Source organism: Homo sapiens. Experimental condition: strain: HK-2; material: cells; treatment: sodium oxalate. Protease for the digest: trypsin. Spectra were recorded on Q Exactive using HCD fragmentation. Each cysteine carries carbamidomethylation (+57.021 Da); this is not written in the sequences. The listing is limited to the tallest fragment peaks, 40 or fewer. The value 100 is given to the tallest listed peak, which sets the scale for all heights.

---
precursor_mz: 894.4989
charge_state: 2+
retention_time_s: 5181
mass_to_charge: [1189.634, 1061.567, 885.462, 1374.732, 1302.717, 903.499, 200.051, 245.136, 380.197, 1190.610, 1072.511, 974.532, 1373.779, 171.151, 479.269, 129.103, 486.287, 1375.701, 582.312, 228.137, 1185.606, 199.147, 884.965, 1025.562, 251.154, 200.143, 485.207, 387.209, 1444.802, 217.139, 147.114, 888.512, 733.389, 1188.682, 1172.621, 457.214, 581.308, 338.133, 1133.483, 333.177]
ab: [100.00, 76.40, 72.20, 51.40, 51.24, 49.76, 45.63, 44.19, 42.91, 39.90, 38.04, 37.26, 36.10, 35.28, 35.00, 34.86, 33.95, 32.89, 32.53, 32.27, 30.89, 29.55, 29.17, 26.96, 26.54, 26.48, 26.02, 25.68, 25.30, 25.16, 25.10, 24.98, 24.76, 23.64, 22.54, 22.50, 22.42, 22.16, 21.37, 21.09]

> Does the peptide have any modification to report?
Modifications to report: none.

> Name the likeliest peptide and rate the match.
MLVAAIQSAGLTETLNR
Estimated probability: 99%

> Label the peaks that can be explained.
y6 at 733.389; y8 at 903.499; y9 at 974.532; y10 at 1061.567; y11 at 1189.634; y12 at 1302.717; y13 at 1373.779; y14 at 1444.802; b2 at 245.136; b5 at 486.287; y11-17 at 1172.621; a2 at 217.139